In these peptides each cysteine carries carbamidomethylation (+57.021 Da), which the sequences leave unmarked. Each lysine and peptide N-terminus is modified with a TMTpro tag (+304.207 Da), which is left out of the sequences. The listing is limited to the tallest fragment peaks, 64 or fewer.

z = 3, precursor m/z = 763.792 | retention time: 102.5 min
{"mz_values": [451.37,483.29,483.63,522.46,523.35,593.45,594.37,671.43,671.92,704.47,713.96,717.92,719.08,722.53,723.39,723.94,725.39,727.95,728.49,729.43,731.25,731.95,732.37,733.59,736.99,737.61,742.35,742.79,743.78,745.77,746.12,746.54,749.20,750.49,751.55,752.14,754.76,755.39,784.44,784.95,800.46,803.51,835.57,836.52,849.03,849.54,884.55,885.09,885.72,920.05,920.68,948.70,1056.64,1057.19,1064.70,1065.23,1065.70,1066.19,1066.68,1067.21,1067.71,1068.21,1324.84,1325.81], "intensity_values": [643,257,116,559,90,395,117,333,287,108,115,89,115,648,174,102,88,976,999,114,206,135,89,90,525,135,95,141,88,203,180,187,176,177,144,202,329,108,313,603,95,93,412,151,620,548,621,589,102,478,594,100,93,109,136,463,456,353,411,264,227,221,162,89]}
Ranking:
#1 LKDGSTMLIEAAK, probability 0.99
Calculated mass: 2288.3595 Da; Cleavages seen: 7 of 12; Precursor neutral mass: 2288.354 Da
Peaks accounted for: y1 +K 451.37; y2 +A 522.46; y3 +A 593.45; y4 +E 722.53; y5 +I 835.57; y6 +L 948.70; y10 1324.84; b3++ +LKD 483.29; b7++ 671.43; b8++ +L 727.95; b9++ +I 784.95; b10++ +E 849.03; b11++ +A 884.55; b12++ +A 920.05; y4-H2O 704.47; b8-H2O++ 719.08; y2 iso1 523.35; y3 iso1 594.37; y4 iso1 723.39; y5 iso1 836.52; y10 iso1 1325.81

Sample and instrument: Material from Homo sapiens was analysed. Sample details: material: cultured cells; extract: OOPS interface (RNA-bound proteins); mixed conditions: mesothelioma patient-derived cell lines 7T, 8T, 13T and healthy primary control cells. Peptides were produced with trypsin as the protease. Instrument used: Orbitrap Fusion Lumos. Fragmentation used: CID. Fragment tolerance: 0.5 m/z.